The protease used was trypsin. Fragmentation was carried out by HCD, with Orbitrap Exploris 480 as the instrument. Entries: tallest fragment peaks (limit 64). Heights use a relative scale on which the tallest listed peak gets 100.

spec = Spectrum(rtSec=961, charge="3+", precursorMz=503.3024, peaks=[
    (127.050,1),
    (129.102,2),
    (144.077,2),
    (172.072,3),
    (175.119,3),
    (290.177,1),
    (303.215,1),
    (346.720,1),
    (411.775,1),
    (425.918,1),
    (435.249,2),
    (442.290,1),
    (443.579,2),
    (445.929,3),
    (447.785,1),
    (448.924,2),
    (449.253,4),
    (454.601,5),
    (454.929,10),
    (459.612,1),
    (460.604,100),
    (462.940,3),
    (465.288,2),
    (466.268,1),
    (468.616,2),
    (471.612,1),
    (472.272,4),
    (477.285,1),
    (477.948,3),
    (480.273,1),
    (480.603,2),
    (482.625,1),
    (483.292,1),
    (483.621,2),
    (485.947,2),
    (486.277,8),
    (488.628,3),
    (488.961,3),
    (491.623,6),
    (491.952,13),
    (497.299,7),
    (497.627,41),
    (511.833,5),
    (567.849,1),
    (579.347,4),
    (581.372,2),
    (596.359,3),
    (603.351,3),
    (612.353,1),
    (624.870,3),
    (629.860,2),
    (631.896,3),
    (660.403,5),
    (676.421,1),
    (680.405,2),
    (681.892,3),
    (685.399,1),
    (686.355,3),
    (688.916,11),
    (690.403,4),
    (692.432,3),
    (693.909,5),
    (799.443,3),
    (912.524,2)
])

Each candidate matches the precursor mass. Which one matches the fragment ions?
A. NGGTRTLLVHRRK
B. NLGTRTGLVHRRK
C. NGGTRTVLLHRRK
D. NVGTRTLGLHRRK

It is C, NGGTRTVLLHRRK.

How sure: 0.99
Peak assignments: 129.10 y(1)-H2O, 144.08 a(2), 172.07 b(2), 290.18 y(4)-NH3(2+), 303.22 y(2), 346.72 y(5)-NH3(2+), 411.78 y(6)(2+), 442.29 y(3)-NH3, 465.29 y(12)(3+), 497.30 parent-H2O(3+), 497.63 parent-NH3(3+), 511.83 y(8)(2+), 579.35 y(4)-NH3, 581.37 y(9)-NH3(2+), 603.35 b(11)(2+), 631.90 y(10)-NH3(2+), 660.40 y(11)-NH3(2+), 686.36 b(7), 688.92 y(12)-NH3(2+), 692.43 y(5)-NH3, 799.44 b(8), 912.52 b(9)